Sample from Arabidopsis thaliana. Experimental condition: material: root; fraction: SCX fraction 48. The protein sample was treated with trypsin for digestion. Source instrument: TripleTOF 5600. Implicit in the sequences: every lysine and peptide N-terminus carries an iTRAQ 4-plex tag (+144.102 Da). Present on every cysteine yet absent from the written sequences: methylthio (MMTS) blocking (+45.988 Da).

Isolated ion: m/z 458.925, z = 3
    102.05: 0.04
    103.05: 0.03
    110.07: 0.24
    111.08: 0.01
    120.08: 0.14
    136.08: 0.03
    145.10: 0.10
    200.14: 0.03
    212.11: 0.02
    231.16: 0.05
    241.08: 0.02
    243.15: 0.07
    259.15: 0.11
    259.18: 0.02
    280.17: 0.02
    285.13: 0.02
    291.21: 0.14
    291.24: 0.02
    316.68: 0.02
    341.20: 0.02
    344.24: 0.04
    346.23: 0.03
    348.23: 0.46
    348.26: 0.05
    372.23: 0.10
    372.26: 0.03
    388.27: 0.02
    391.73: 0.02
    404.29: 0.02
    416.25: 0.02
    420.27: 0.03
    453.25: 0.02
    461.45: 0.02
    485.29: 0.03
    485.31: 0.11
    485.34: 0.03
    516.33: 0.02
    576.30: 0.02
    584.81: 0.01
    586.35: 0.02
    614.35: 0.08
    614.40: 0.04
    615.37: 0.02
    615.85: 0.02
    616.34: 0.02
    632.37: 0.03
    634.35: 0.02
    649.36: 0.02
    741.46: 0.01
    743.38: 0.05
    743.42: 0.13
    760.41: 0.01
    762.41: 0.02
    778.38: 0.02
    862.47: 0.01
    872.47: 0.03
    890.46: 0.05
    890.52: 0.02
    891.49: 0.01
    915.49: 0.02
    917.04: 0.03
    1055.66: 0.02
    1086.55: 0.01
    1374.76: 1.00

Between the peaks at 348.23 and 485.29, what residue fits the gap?
The step is 137.06; histidine (H) has residue mass 137.06 and matches it.

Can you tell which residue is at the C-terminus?
K, lysine.

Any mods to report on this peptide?
No modifications to list.

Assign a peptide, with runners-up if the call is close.
  NLLEEFHGK	firm

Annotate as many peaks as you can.
291.21,y1 +K
348.23,y2 +G
485.29,y3 +H
243.15,y3^2
316.68,y4^2 +F
259.15,b1 +N
372.23,b2 +L
485.31,b3 +L
614.35,b4 +E
890.46,b6 +EF
743.38,y5-H2O
872.47,b6-H2O
231.16,a1
344.24,a2
862.47,a6
453.25,parent-NH3^3
110.07,Imm-H
120.08,Imm-F

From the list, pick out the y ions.
y1, y2, y3 and y4.

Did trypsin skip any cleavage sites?
None.

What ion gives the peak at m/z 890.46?
The peak at m/z 890.46 is assigned to b6, which represents the first 6 residues (NLLEEF), charge 1+.

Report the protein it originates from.
Callose synthase 10 (CALS10, Q9SJM0), residues 1315 to 1323; the same sequence is also encoded elsewhere (other genes: 2).